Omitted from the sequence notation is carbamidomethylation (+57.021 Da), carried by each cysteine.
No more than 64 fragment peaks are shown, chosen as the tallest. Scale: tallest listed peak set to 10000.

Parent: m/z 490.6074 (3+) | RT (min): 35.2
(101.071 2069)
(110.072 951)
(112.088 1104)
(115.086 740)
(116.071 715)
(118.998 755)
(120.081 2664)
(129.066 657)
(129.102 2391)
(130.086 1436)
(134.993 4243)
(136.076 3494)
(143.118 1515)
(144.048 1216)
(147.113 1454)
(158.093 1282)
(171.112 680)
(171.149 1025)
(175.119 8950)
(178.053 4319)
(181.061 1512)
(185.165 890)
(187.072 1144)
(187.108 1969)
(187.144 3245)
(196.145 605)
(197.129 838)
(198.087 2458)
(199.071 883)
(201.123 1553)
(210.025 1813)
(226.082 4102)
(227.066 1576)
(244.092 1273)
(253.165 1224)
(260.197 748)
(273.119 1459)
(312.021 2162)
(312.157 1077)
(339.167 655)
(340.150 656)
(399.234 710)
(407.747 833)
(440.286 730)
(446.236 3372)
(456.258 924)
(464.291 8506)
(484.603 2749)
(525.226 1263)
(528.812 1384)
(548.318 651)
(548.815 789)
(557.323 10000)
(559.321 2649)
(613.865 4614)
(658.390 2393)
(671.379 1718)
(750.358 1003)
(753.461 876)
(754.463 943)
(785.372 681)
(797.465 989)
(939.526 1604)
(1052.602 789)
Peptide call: QDIGEIRVLGVDR
Match confidence: firm
Chemical formula: C62H108N20O21
Precursor error: +0.4 ppm
Explained intensity: 57%
Bonds covered: 10 of 12
Protein match: Nuclear pore membrane glycoprotein 210-like (NUP210L, Q5VU65)
Position in protein: 1709-1721
Organism: Homo sapiens
Measured neutral mass: 1468.800 Da
Residues whose order the peaks leave open: G10-D12
Annotated peaks: 175.119 (y1); 446.236 (y4); 559.321 (y5); 658.390 (y6); 407.747 (y7 2+); 464.291 (y8 2+); 528.812 (y9 2+); 557.323 (y10 2+); 613.865 (y11 2+); 671.379 (y12 2+); 244.092 (b2); 158.093 (y1-NH3); 273.119 (y2-NH3); 797.465 (y7-NH3); 399.234 (y7-NH3 2+); 548.318 (y10-H2O 2+); 548.815 (y10-NH3 2+); 226.082 (b2-H2O); 227.066 (b2-NH3); 339.167 (b3-H2O); 340.150 (b3-NH3); 525.226 (b5-H2O); 101.071 (a1); 484.603 (p-H2O 3+); 143.118 (int IG-CO); 171.112 (int IG); 187.072 (int GE); 456.258 (int GEIR); 112.088 (Imm-R-NH3)

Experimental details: Taxonomy: Homo sapiens. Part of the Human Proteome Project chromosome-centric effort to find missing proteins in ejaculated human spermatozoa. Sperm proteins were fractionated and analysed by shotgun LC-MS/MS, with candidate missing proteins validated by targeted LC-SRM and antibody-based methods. Recorded for this sample: material: ejaculated spermatozoa. Protease used: trypsin. Note that fragmentation was by HCD.